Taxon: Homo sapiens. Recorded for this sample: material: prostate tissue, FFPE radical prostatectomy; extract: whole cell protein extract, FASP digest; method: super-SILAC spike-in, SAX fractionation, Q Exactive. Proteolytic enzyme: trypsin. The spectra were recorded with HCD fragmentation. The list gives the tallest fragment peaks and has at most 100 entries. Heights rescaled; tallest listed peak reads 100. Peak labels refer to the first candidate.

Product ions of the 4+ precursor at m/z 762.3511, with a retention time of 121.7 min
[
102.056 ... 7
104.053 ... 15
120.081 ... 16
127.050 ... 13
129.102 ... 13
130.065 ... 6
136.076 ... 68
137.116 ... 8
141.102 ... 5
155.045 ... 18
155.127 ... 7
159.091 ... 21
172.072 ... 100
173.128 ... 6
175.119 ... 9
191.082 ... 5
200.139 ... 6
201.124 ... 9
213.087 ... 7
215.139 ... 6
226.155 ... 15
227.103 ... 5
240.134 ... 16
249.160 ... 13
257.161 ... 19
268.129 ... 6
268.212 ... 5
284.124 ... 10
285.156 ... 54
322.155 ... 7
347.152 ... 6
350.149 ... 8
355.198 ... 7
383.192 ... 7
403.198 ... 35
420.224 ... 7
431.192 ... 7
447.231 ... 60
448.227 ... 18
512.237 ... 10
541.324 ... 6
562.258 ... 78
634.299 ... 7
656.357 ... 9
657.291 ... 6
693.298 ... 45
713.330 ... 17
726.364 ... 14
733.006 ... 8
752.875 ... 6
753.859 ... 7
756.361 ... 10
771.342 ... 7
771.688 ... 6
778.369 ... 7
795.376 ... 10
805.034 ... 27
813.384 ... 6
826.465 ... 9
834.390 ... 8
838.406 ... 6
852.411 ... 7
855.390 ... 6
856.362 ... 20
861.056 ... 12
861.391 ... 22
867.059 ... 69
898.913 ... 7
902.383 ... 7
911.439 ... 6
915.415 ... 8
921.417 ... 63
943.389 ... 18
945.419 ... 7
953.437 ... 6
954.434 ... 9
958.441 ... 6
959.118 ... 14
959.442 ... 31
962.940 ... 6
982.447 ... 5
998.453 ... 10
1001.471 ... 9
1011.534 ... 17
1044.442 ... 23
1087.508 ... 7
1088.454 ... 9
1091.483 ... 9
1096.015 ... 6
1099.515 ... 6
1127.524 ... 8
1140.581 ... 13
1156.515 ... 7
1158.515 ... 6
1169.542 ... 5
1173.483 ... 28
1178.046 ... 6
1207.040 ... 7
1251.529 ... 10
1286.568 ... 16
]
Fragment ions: 175.119 is y1 +R, 447.231 is y4 +GTN, 562.258 is y5 +D, 693.298 is y6 +M, 347.152 is y6²⁺, 856.362 is y7 +Y, 943.389 is y8 +S, 1044.442 is y9 +T, 1173.483 is y10 +E, 1286.568 is y11 +I, 756.361 is y13²⁺ +PK, 813.384 is y14²⁺ +N, 733.006 is y18³⁺, 1156.515 is y19²⁺ +D, 1207.040 is y20²⁺ +T, 805.034 is y20³⁺, 867.059 is y21³⁺ +W, 921.417 is y22³⁺ +Y, 172.072 is b2 +GN, 285.156 is b3 +L, 634.299 is b5 +YW, 1096.015 is b18²⁺, 155.045 is b2-NH3, 268.129 is b3-NH3, 431.192 is b4-NH3, 1087.508 is b18-NH3²⁺, 257.161 is a3, 226.155 is internal PK, 322.155 is internal YW-CO, 350.149 is internal YW, 656.357 is internal PKIETS, 102.056 is imm. E, 104.053 is imm. M, 136.076 is imm. Y, 159.091 is imm. W
Top hit: GNLYWTDWNRDNPKIETSYMDGTNR [almost certain]
Molecular formula: C132H192N38O44S
Calculated mass: 3045.3675 Da
Cleavages seen: 17 of 24
Species: Homo sapiens
Precursor neutral mass: 3045.375 Da
Order taken from the database: G1-N2, W8-D11, P13-K14, G22-N24